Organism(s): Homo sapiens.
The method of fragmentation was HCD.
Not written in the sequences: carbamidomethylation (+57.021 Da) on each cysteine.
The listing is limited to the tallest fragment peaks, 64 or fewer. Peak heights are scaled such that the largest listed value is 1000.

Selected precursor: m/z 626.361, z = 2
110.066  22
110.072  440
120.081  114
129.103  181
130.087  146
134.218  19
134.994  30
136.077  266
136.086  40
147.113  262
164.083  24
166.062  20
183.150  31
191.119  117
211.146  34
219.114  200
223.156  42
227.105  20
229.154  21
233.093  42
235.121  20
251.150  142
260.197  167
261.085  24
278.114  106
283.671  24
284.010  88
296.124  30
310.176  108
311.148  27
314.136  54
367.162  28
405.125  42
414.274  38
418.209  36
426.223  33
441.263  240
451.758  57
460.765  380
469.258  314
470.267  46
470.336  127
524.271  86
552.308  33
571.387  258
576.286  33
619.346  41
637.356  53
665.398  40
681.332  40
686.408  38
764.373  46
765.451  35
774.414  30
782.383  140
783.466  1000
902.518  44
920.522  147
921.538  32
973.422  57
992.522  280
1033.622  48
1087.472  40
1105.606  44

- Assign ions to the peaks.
  147.11: y1
260.20: y2
470.34: y4
571.39: y5
686.41: y6
783.47: y7
920.52: y8
460.77: y8++
219.11: b2
469.26: b4
681.33: b6
782.38: b7
992.52: b9
1105.61: b10
129.10: y1-H2O
130.09: y1-NH3
765.45: y7-H2O
902.52: y8-H2O
451.76: y8-H2O++
764.37: b7-H2O
191.12: a2
441.26: a4
183.15: PI-CO internal
211.15: PI internal
223.16: IH-CO internal
235.12: HP internal
251.15: IH internal
296.12: PDT-H2O internal
314.14: PDT internal
524.27: PDTPI internal
637.36: PDTPII internal
110.07: H immonium
120.08: F immonium

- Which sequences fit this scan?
  AFIHPDTPIIK
Reliability: confident, 99%

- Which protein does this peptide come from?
  5'-AMP-activated protein kinase subunit gamma-2 (PRKAG2, Q9UGJ0), residues 437 to 447.

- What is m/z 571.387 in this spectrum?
  m/z 571.387 = y5; the last 5 residues (TPIIK), charge 1+.

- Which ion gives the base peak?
  m/z 783.466 is assigned as y7, that is, the last 7 residues (PDTPIIK), charge 1+.

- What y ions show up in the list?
  y1, y2, y4, y5, y6, y7 and y8.